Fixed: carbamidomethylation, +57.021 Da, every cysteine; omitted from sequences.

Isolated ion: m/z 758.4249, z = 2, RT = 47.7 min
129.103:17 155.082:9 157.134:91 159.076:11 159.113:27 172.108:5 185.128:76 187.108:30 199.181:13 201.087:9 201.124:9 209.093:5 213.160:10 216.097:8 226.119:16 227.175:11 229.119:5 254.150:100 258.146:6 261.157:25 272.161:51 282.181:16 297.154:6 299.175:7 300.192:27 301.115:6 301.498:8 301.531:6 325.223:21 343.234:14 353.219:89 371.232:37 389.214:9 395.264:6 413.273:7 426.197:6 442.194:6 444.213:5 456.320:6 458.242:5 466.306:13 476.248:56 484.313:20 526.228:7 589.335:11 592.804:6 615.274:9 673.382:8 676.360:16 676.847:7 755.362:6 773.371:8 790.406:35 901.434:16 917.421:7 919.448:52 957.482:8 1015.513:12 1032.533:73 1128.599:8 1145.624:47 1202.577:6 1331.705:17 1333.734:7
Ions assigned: {"261.157": "y2 +NK", "389.214": "y3 +Q", "476.248": "y4 +S", "589.335": "y5 +L", "676.360": "y6 +S", "790.406": "y7 +N", "919.448": "y8 +E", "1032.533": "y9 +I", "1145.624": "y10 +I", "1331.705": "y12 +SV", "185.128": "b2 +AI", "272.161": "b3 +S", "371.232": "b4 +V", "484.313": "b5 +I", "129.103": "y1-H2O", "458.242": "y4-H2O", "773.371": "y7-NH3", "901.434": "y8-H2O", "1015.513": "y9-NH3", "1128.599": "y10-NH3", "254.150": "b3-H2O", "353.219": "b4-H2O", "466.306": "b5-H2O", "157.134": "a2", "343.234": "a4", "456.320": "a5", "159.113": "SV-CO internal", "187.108": "SV internal", "199.181": "II-CO internal", "201.124": "IS internal", "213.160": "VI internal", "216.097": "SQ internal", "227.175": "II internal", "282.181": "ISV-H2O internal", "300.192": "ISV internal", "413.273": "ISVI internal"}
First choice: AISVIIENSLSQNK (99%)
Modifications: none
Molecular formula: C65H114N18O23
Calculated monoisotopic mass: 1514.8304 Da
Measured neutral mass: 1514.835 Da
Order taken from the database: A1-I2, N13-K14

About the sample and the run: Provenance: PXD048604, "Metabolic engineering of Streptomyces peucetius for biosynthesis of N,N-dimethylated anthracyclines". The origin of the sample is Streptomyces peucetius subsp. caesius. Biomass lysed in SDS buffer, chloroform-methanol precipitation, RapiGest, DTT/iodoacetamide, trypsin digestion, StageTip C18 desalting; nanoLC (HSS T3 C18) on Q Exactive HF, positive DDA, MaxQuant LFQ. The proteins had been digested by trypsin. Tandem mass spectra were obtained on Q Exactive HF by means of HCD fragmentation.